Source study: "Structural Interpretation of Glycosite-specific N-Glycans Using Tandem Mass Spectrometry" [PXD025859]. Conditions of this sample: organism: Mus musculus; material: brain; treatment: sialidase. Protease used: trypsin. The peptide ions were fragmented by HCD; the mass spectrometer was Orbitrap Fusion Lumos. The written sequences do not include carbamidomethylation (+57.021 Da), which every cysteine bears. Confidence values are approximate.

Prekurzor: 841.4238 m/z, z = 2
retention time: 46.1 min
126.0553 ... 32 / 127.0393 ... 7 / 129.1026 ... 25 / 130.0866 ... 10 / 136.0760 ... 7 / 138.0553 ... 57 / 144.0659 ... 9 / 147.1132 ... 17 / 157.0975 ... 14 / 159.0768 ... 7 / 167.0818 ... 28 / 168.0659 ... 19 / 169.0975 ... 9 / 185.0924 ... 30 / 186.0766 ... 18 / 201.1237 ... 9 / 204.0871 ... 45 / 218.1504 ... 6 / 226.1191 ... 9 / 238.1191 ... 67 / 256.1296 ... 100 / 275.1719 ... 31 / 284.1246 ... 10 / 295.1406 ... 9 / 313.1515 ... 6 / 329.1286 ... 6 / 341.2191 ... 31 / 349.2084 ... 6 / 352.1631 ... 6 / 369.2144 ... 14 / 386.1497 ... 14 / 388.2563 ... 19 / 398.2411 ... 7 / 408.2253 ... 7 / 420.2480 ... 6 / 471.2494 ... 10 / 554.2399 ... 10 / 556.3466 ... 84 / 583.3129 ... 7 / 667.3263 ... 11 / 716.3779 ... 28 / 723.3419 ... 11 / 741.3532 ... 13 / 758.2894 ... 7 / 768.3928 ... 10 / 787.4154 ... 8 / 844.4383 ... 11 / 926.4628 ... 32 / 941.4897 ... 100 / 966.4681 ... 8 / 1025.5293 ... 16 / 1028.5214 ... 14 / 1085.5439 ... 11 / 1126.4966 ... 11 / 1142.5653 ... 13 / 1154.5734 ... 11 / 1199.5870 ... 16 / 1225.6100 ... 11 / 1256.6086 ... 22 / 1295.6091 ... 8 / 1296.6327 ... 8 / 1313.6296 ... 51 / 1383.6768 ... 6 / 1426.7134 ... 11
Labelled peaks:
| m/z | ion |
|---|---|
| 129.1026 | y1-18 |
| 130.0866 | y1-17 |
| 147.1132 | y1 |
| 157.0975 | a2 |
| 159.0768 | int(SA) |
| 167.0818 | b2-18 |
| 169.0975 | int(PA) |
| 185.0924 | b2 |
| 201.1237 | y2-17 |
| 218.1504 | y2 |
| 226.1191 | int(PGA) |
| 238.1191 | b3-18 |
| 256.1296 | b3 |
| 275.1719 | y3 |
| 313.1515 | int(SPGA) |
| 329.1286 | int(ACP) |
| 341.2191 | a4 |
| 369.2144 | b4 |
| 386.1497 | int(PGAC) |
| 388.2563 | y4 |
| 408.2253 | b5-18 |
| 471.2494 | y10^2 |
| 554.2399 | int(PGACPA) |
| 556.3466 | y6 |
| 716.3779 | y7 |
| 723.3419 | b10-18 |
| 741.3532 | b10 |
| 787.4154 | y8 |
| 844.4383 | y9 |
| 941.4897 | y10 |
| 966.4681 | b13 |
| 1028.5214 | y11 |
| 1085.5439 | y12 |
| 1126.4966 | b14 |
| 1142.5653 | y13 |
| 1199.5870 | y14 |
| 1256.6086 | y15 |
| 1295.6091 | y16-18 |
| 1313.6296 | y16 |
| 1426.7134 | y17 |
ID: PSALGGGGGSPGACPALGAK
How sure: 99%
Competing matches: none found
Mods: only the fixed ones
Calculated mass: 1680.8254 Da
Precursor error: +4.6 ppm
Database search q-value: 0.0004
Protein: Reticulon-3 (Rtn3, Q9ES97)
Location: 22-41
Protein's organism: Mus musculus
Measured neutral mass: 1680.833 Da
Order not shown by the fragments: P1-S2, P15-A16